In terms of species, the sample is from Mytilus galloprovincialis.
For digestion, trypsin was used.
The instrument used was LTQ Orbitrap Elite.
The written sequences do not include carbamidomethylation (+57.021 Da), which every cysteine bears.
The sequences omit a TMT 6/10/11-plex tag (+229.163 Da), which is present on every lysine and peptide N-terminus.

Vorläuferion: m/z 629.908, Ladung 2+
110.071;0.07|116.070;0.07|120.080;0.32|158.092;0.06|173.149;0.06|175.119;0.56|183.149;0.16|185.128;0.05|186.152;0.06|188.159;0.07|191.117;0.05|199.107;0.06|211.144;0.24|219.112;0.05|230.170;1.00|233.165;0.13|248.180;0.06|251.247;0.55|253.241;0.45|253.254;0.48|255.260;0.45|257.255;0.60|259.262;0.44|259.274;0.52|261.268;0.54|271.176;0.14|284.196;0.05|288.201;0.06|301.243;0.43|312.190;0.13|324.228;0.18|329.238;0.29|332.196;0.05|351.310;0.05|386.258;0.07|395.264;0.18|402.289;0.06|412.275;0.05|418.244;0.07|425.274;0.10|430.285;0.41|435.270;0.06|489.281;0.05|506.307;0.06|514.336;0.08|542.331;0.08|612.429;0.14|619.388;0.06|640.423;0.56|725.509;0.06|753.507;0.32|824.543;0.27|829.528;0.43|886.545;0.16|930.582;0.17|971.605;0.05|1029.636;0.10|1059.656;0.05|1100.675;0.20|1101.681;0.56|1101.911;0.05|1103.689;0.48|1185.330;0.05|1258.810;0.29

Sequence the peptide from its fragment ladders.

Precursor neutral mass is 1257.801 Da (m/z 629.908, charge state 2+).

Take water plus a proton (19.018) as the start and read the y series from the C-terminus:
y1 175.119: +156.101 = R
y2 288.201: +113.082 = L/I
y3 435.270: +147.069 = F
y4 506.307: +71.037 = A
y5 619.388: +113.081 = L/I
y7 829.528: +210.140 = a gap that fits L/I + P (order open)
y8 930.582: +101.054 = T
Step from the last y ion to MH+: 328.23 = V with the terminal +229.16

b-ion series, N-terminus onward, starting at 1.007 (a proton):
b1 329.238: +328.231 = V with the terminal +229.16
b2 430.285: +101.047 = T
b4 640.423: +210.138 = a gap that fits L/I + P (order open)
b5 753.507: +113.084 = L/I
b6 824.543: +71.036 = A
b7 971.605: +147.062 = F
From: last b ion; to: whole peptide (MH+ - H2O); difference: 269.19 = a gap that fits L/I + R (order open)

Result: VT(210.138 Da)LAFLR, incomplete where a mass is shown. L is written for L/I.

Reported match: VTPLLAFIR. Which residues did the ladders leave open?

The gap of 210.138 is PL, calculated 210.137.
Calculated mass 1257.801 Da; observed 1257.801 Da.

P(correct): 99%
Marked peaks: 175.119 -> y1, 288.201 -> y2, 435.270 -> y3, 506.307 -> y4, 619.388 -> y5, 829.528 -> y7, 930.582 -> y8, 329.238 -> b1, 430.285 -> b2, 640.423 -> b4, 753.507 -> b5, 824.543 -> b6, 971.605 -> b7, 158.092 -> y1-NH3, 271.176 -> y2-NH3, 418.244 -> y3-NH3, 489.281 -> y4-NH3, 412.275 -> b2-H2O, 301.243 -> a1, 402.289 -> a2, 612.429 -> a4, 725.509 -> a5, 1258.810 -> parent, 312.190 -> internal-TPL, 324.228 -> internal-PLL, 332.196 -> internal-LAF, 395.264 -> internal-PLLA, 425.274 -> internal-TPLL, 542.331 -> internal-PLLAF, 120.080 -> imm(F), 230.170 -> cleaved tag